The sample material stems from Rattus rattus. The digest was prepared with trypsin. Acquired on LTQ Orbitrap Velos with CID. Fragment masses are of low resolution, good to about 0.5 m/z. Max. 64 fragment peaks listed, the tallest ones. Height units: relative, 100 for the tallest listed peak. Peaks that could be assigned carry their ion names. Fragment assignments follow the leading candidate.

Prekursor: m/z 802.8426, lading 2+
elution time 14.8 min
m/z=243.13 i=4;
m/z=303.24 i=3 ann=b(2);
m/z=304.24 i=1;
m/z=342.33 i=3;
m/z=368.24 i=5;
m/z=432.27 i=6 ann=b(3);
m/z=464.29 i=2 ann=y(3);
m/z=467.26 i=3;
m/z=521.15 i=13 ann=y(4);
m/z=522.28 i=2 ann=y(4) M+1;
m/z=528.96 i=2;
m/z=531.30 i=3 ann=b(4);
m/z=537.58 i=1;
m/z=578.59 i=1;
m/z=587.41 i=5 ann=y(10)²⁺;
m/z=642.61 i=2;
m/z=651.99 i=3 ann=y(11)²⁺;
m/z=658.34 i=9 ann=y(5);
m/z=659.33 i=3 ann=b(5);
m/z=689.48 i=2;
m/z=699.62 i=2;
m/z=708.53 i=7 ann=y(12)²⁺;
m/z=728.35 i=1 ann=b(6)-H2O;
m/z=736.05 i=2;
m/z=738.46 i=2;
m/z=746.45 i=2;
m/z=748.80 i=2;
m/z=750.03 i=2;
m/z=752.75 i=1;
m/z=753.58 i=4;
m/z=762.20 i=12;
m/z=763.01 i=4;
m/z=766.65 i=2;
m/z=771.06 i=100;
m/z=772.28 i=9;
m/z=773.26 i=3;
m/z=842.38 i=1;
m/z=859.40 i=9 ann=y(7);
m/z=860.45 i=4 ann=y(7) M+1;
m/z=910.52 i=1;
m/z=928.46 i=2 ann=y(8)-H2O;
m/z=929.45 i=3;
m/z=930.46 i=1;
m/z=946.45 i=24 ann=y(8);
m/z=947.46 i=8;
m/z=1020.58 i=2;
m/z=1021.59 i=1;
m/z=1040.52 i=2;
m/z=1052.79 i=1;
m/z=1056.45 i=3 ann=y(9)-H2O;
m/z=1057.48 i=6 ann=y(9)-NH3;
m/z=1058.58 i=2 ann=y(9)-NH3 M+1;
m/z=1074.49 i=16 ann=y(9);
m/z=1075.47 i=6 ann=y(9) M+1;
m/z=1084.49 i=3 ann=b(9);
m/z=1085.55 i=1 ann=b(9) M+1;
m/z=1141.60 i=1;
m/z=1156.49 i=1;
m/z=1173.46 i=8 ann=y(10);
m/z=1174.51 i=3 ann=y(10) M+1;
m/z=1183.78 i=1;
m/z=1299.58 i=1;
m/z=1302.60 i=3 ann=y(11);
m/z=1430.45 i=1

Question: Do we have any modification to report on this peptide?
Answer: Modified: yes (acetylation on the N-terminus, oxidation on M1 and carbamidomethylation on C11).

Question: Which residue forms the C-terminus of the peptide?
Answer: R, arginine.

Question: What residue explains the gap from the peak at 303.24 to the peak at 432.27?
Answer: The gap amounts to 129.03; the matching residue is glutamate (E) at residue mass 129.04.

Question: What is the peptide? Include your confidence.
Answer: [Acetyl]-M[Oxidation]LEVQSSNHGC[Carbamidomethyl]ER (almost certain, 99%)

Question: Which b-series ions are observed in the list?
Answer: b2, b3, b4, b5 and b9.

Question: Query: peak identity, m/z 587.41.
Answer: Identity of m/z 587.41: y(10)²⁺ - the last 10 residues (VQSSNHGCER), charge 2+.